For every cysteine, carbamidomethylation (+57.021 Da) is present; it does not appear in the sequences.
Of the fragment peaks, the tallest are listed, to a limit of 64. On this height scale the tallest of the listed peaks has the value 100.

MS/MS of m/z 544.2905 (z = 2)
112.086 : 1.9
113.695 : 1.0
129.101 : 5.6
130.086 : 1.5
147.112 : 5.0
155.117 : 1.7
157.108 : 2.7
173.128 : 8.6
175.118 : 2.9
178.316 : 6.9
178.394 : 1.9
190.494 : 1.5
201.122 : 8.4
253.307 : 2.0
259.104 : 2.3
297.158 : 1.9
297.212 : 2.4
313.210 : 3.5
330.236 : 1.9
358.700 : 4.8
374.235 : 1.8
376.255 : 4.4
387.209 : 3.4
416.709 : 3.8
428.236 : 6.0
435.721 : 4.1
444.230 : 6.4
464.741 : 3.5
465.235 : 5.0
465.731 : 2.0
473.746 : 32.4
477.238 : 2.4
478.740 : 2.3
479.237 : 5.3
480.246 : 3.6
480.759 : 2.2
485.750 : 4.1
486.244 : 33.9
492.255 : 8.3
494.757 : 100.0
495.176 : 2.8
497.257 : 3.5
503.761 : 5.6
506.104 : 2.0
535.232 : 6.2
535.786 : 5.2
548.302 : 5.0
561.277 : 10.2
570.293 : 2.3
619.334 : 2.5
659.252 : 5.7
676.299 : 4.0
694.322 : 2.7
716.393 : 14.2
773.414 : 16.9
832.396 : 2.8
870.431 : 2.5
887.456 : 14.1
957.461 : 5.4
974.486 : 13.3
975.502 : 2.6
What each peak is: 147.112 y1, 376.255 y3, 548.302 y5, 619.334 y6, 716.393 y7, 358.700 y7++, 773.414 y8, 387.209 y8++, 887.456 y9, 444.230 y9++, 974.486 y10, 201.122 b2, 129.101 y1-H2O, 130.086 y1-NH3, 870.431 y9-NH3, 435.721 y9-NH3++, 957.461 y10-NH3, 478.740 y10-H2O++, 479.237 y10-NH3++, 297.158 b3-H2O, 694.322 b8-H2O, 173.128 a2, 259.104 int SNG
Proposed peptide: LSNGPAGDTKK
P(correct): 0.99
Chemical formula: C45H78N14O17
Theoretical neutral mass: 1086.5669 Da
Error: -0.5 ppm
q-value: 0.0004
Observed mass: 1086.566 Da

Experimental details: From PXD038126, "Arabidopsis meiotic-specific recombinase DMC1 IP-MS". The sample is from Arabidopsis thaliana. Conditions of this sample: treatment: anti-FLAG immunoprecipitation. Digestion protease: trypsin. Instrument: Orbitrap Fusion Lumos, HCD.